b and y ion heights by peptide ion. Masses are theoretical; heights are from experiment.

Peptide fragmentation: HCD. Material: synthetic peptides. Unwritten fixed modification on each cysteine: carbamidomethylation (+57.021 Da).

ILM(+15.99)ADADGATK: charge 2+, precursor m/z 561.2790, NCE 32
147.113 8 y1
227.175 44 b2
248.160 15 y2
319.198 4 y3
374.211 12 b3
376.219 36 y4
445.248 1 b4
448.195 31 y9 2+
491.246 13 y5
504.737 31 y10 2+
560.275 1 b5
562.283 32 y6
677.310 40 y7
748.347 100 y8
803.360 1 b8
895.383 92 y9
1008.467 16 y10

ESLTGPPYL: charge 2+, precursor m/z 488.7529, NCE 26
132.102 100 y1
217.082 4 b2
295.165 28 y2
392.218 9 y3
488.235 11 b5
489.271 21 y4
585.288 6 b6
682.341 9 b7
845.404 12 b8

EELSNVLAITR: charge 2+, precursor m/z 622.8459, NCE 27
175.119 5 y1
259.092 45 b2
276.167 27 y2
336.724 1 y6 2+
372.177 9 b3
389.251 25 y3
393.745 1 y7 2+
437.261 2 y8 2+
459.209 3 b4
460.288 57 y4
493.803 6 y9 2+
558.325 1 y10 2+
573.372 100 y5
672.320 6 b6
672.440 29 y6
785.404 1 b7
786.483 33 y7
873.515 56 y8
986.599 29 y9
1115.642 1 y10

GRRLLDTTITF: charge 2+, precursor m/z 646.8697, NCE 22
166.086 17 y1
267.134 23 y2
356.217 100 b6 2+
380.218 4 y3
406.741 4 b7 2+
457.264 9 b8 2+
481.266 19 y4
513.806 34 b9 2+
564.330 48 b10 2+
582.313 30 y5
596.399 5 b5
618.359 10 y10 2+
711.426 60 b6
1079.609 3 y9

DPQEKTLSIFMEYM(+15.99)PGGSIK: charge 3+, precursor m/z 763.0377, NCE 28
147.113 31 y1
213.087 6 b2
260.197 12 y2
341.146 4 b3
404.250 4 y4
434.715 5 y8 2+
450.227 5 b8 2+
461.272 3 y5
470.188 7 b4
506.769 7 b9 2+
558.325 100 y6
564.757 5 y10 2+
580.303 10 b10 2+
638.291 5 y11 2+
645.824 3 b11 2+
705.360 28 y7
710.345 13 b12 2+
812.415 8 b7
868.423 40 y8
899.447 14 b8
997.466 32 y9
1012.531 22 b9
1128.506 20 y10
1159.599 13 b10

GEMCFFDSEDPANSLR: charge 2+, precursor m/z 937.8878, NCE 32
175.119 12 y1
187.071 10 b2
288.203 5 y2
318.112 8 b3
375.235 9 y3
478.142 5 b4
489.278 6 y4
560.315 3 y5
625.211 4 b5
657.368 100 y6
772.395 15 y7
901.437 9 y8
988.469 27 y9
1103.496 33 y10
1250.565 37 y11
1397.633 20 y12
1557.664 4 y13

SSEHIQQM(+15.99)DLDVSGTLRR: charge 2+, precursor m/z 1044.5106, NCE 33
175.119 74 y1
331.220 4 y2
441.173 95 b4
545.352 5 y4
554.257 78 b5
602.373 5 y5
682.315 37 b6
689.405 11 y6
788.474 100 y7
810.374 27 b7
824.428 4 y14 2+
892.957 12 y15 2+
903.501 6 y8
1016.585 62 y9
1072.436 14 b9
1131.612 7 y10
1185.521 4 b10
1300.547 23 b11

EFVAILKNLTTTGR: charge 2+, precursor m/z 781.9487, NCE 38
175.119 9 y1
232.140 4 y2
277.118 82 b2
333.188 6 y3
376.187 53 b3
434.236 8 y4
445.756 7 y8 2+
447.224 35 b4
502.298 5 y9 2+
535.283 18 y5
558.840 2 y10 2+
560.308 6 b5
594.359 6 y11 2+
643.893 4 y12 2+
648.367 20 y6
717.427 2 y13 2+
762.410 68 y7
890.505 80 y8
915.530 1 b8
1003.589 100 y9
1116.674 40 y10
1187.711 54 y11
1286.779 15 y12

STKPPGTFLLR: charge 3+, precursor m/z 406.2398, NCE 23
175.119 13 y1
189.087 23 b2
201.147 5 y3 2+
274.681 23 y4 2+
284.658 3 b6 2+
288.203 48 y2
325.205 7 y5 2+
335.182 7 b7 2+
401.287 100 y3
402.242 3 y7 2+
408.716 2 b8 2+
414.235 8 b4
450.769 53 y8 2+
465.258 2 b9 2+
514.816 78 y9 2+
548.355 60 y4
565.340 11 y10 2+
568.309 22 b6
649.403 10 y5
669.357 29 b7
706.425 13 y6
803.477 9 y7
816.425 12 b8
900.530 10 y8

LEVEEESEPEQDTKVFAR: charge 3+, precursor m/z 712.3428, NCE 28
175.119 5 y1
243.134 83 b2
246.156 3 y2
342.202 12 b3
361.221 3 y6 2+
393.224 10 y3
418.735 1 y7 2+
471.245 6 b4
482.764 4 y8 2+
492.293 8 y4
547.285 3 y9 2+
595.812 100 y10 2+
600.288 3 b5
620.388 3 y5
660.333 11 y11 2+
703.849 46 y12 2+
721.436 10 y6
729.330 2 b6
768.370 36 y13 2+
832.892 61 y14 2+
836.462 9 y7
897.413 67 y15 2+
945.405 1 b8
946.947 66 y16 2+
964.521 7 y8
1011.469 12 y17 2+
1093.564 3 y9
1190.616 54 y10
1319.659 3 y11
1406.691 5 y12

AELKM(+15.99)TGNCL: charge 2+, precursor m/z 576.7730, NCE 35
132.102 18 y1
201.087 100 b2
292.133 63 y2
314.171 11 b3
431.210 11 b8 2+
442.266 6 b4
511.226 12 b9 2+
564.245 4 y5
589.301 12 b5
690.349 8 b6
711.280 3 y6
747.371 11 b7
839.375 17 y7
861.413 25 b8
952.459 11 y8